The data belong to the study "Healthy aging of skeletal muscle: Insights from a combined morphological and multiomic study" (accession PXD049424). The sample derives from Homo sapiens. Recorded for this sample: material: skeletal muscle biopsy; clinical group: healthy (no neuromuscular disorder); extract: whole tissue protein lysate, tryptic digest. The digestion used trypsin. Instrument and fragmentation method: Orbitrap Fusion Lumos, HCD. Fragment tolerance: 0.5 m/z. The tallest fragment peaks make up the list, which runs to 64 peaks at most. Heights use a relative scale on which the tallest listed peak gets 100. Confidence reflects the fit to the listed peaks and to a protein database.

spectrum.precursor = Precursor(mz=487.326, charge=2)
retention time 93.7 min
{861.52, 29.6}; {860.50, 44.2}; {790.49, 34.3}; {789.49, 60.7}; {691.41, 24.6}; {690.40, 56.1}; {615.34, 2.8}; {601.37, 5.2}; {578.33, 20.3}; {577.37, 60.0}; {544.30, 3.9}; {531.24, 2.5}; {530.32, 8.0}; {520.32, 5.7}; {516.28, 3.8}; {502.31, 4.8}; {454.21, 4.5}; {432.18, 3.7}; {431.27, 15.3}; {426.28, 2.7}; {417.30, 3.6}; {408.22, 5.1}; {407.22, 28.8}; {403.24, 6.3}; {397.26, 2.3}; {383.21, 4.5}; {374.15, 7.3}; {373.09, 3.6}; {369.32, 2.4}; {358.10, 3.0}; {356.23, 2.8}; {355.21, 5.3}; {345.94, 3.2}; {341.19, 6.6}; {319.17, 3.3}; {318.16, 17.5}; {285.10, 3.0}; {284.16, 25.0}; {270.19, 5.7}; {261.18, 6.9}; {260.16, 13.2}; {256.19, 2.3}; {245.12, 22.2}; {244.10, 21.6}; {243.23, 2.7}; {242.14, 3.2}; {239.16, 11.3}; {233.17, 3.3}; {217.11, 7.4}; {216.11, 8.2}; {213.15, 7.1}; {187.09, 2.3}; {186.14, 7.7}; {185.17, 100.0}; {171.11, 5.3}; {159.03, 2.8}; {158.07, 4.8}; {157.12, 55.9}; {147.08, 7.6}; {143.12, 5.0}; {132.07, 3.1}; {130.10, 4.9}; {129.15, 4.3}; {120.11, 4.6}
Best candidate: IAVIGIFLK (0.70) or LAVLGIFLK (0.25)
The sequence fits with Ile and with Leu.
Explained peaks (first sequence): 185.17 -> b2, 789.49 -> y7, 577.37 -> y5, 690.40 -> y6, 157.12 -> a2, 860.50 -> y8, 790.49 -> y7 M+1, 861.52 -> y8 M+1, 407.22 -> y3, 284.16 -> b3, 691.41 -> y6 M+1, 578.33 -> y5 M+1, 431.27 -> y8++, 260.16 -> y2, 147.08 -> y1, 520.32 -> y4, 408.22 -> y3 M+1, 130.10 -> y1-NH3, 502.31 -> y4-H2O, 120.11 -> Imm-F, 454.21 -> b5, 129.15 -> y1-H2O, 242.14 -> y2-H2O, 426.28 -> a5, 256.19 -> a3, 397.26 -> b4